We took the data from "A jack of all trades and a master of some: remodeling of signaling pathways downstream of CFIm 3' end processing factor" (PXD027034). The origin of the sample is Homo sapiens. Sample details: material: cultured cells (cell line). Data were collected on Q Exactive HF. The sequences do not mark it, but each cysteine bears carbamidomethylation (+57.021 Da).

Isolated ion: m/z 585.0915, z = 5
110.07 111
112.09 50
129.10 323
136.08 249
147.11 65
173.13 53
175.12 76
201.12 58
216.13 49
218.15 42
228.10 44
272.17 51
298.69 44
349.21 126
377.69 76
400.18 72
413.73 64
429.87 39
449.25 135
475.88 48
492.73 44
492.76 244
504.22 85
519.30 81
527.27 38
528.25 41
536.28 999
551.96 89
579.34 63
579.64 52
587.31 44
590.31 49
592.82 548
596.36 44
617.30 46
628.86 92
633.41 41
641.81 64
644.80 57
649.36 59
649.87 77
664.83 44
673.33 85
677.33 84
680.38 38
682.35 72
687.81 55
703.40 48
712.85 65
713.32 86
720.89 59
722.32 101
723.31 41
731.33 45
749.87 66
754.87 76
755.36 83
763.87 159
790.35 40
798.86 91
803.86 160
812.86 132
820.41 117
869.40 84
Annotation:
immonium H	110.07
immonium R-NH3	112.09
immonium Y	136.08
internal-LS-CO	173.13
y1	175.12
internal-LS	201.12
y2	272.17
y5^2+	298.69
y6^2+	349.21
y7^2+	413.73
b10^3+	429.87
y8^2+	449.25
y9^2+	492.76
y10-H2O^2+	527.27
y23^5+	528.25
y10^2+	536.28
y5-NH3	579.34
y11^2+	592.82
y5	596.36
y12^2+	649.36
y12^2+ 13C	649.87
y6-NH3	680.38
b11^2+	687.81
b12-H2O^2+	722.32
b12^2+	731.33
b13-H3PO4^2+	763.87
b13-H2O^2+	803.86
b13^2+	812.86
b14-H3PO4^2+	820.41
b14^2+	869.40
Candidate sequences:
1) RKS[+79.9663]QEALHEQSSYILSSAETPARPR: fair
2) RKSQEALHEQS[+79.9663]SYILSSAETPARPR: speculative
3) RKSQEALHEQSS[+79.9663]YILSSAETPARPR: speculative
Positional isomers that this scan does not fully resolve.
Precursor neutral mass: 2920.421 Da